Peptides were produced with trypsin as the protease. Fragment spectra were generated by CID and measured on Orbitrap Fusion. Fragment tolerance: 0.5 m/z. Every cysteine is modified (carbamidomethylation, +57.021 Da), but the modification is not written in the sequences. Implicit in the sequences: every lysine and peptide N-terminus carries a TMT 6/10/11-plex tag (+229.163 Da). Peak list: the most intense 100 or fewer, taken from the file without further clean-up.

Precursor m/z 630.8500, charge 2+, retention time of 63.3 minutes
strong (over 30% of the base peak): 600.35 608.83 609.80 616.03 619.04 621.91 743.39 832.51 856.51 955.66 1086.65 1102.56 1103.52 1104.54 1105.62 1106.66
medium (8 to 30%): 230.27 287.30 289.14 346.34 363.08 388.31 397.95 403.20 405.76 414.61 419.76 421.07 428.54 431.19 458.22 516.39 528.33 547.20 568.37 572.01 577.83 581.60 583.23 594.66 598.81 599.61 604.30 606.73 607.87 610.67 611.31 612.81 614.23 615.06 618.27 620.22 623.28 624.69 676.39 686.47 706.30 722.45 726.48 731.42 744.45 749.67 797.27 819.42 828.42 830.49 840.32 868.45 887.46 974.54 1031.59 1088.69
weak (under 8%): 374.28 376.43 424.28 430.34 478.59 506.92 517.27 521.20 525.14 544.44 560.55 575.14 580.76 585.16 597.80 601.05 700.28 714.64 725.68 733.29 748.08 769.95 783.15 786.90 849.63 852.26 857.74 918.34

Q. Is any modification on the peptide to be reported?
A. No modifications to list.

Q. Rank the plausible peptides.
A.
- GSGPGTGIVMR - 99%

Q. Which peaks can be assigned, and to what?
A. y6 = 676.39 | y7 = 733.29 | y8 = 830.49 | y9 = 887.46 | y10 = 974.54 | b1 = 287.30 | b2 = 374.28 | b3 = 431.19 | b4 = 528.33 | b6 = 686.47 | b7 = 743.39 | b8 = 856.51 | b9 = 955.66 | b10 = 1086.65 | y2-NH3 = 289.14 | a2 = 346.34 | a3 = 403.20 | p-H2O++ = 621.91 | b7 isotope = 744.45

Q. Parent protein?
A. WWE domain-containing protein (PAPYR_11311, A0ABQ8U887), residues 132 to 142.

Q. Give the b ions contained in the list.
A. b1, b2, b3, b4, b6, b7, b8, b9 and b10.

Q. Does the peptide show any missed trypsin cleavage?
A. No missed sites.